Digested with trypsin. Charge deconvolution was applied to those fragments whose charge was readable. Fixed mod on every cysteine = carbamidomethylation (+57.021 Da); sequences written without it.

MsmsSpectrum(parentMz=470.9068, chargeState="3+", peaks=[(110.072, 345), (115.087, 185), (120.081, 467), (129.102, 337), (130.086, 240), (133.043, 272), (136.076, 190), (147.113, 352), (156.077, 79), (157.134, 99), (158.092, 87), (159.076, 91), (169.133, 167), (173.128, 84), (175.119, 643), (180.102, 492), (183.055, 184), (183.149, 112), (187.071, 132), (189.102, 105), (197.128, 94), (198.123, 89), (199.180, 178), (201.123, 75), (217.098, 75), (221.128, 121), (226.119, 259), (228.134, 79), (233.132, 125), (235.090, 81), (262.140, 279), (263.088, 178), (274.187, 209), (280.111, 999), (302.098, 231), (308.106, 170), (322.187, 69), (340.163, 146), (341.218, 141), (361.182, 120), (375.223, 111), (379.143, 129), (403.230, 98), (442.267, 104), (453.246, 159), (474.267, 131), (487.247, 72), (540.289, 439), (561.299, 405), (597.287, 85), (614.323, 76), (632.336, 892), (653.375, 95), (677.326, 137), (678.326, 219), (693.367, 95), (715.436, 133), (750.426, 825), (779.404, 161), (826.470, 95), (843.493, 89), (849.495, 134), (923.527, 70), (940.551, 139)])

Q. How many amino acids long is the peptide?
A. It contains 12 residues.

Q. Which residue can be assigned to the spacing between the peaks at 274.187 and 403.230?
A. The gap equals 129.043 and corresponds to glutamate (E), which has a residue mass of 129.043.

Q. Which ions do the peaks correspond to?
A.
y_1 175.119
y_2 274.187
y_3 403.230
y_4 540.289
y_5 653.375
y_6 750.426
y_7 849.495
y_1-NH3 158.092
b_2-CH4SO 197.128
b_6-CH4SO 597.287
a_2 233.132
int(DAD) 302.098
immonium H 110.072

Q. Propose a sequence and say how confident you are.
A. LM(ox)DADVPIHEVR (firm, 99%)

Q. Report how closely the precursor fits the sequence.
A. The calculated value is m/z 470.9064, and the resulting error is +0.9 ppm.

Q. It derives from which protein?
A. non-specific serine/threonine protein kinase (LOC118275792, A0A9R0EW14, Spodoptera frugiperda), residues 1161 to 1172; the same sequence is also encoded elsewhere (other genes: 1).

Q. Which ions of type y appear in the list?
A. y1, y2, y3, y4, y5, y6 and y7.

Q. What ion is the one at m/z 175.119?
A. The signal at m/z 175.119 is annotated y_1: the last residue (R), charge 1+.